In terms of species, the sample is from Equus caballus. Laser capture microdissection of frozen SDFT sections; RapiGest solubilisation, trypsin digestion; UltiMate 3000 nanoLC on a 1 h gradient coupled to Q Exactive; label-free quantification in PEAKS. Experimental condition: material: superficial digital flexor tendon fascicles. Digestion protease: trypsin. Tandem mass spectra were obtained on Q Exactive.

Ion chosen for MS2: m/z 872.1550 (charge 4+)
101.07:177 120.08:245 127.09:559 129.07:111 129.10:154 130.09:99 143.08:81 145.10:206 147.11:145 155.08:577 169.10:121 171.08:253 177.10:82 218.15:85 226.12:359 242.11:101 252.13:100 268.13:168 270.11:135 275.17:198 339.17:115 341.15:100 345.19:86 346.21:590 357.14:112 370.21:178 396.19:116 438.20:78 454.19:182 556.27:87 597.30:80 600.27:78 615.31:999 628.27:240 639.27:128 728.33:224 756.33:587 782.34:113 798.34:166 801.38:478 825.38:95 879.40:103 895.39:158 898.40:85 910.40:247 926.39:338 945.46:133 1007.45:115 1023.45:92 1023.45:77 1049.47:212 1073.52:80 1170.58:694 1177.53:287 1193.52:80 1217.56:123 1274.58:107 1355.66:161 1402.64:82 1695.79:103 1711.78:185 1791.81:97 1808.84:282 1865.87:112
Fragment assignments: nothing assigned
Rank 1: unknown
Measured neutral mass: 3484.591 Da